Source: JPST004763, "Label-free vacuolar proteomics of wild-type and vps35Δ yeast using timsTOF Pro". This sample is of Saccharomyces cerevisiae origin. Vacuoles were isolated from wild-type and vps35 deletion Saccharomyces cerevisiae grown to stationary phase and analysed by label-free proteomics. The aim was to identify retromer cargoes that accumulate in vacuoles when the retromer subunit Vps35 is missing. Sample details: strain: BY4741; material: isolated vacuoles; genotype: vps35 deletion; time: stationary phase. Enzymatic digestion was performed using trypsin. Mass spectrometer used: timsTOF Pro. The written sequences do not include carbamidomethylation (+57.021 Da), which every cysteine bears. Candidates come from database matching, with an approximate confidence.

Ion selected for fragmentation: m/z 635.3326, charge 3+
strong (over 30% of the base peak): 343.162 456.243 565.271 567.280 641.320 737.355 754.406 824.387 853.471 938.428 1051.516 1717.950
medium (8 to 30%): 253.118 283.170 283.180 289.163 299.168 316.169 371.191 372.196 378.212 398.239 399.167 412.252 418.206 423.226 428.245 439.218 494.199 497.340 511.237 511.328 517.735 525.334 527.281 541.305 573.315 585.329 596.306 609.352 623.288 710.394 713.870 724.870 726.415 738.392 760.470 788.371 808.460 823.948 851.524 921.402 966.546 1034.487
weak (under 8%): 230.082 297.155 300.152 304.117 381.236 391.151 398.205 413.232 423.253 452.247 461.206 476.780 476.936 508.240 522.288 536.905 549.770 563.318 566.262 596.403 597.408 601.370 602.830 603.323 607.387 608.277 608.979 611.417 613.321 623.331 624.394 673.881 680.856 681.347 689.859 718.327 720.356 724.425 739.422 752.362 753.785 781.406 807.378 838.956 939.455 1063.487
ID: NDLLANIVLNSTAFENR
Posterior probability: 99%
Mods: none
Theoretical neutral mass: 1902.9799 Da
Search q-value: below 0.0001
Protein: Calcium-transporting ATPase 2 (PMC1, P38929)
Order not fixed by the main ion series: N1-D2, T12-A13, N16-R17
What each peak is: {"230.082": "b2", "289.163": "y2", "299.168": "internal LAN", "343.162": "b3", "398.239": "internal ANIV", "412.252": "internal LLAN", "418.206": "y3", "439.218": "b4-NH3", "456.243": "b4", "461.206": "y8-NH3++", "527.281": "b5", "565.271": "y4", "567.280": "y10-NH3++", "623.331": "y11-H2O++", "641.320": "b6", "680.856": "y12-NH3++", "724.870": "y13++", "726.415": "a7", "737.355": "y6", "754.406": "b7", "781.406": "y14++", "807.378": "y7-NH3", "824.387": "y7", "853.471": "b8", "921.402": "y8-NH3", "938.428": "y8", "966.546": "b9", "1034.487": "y9-NH3", "1051.516": "y9"}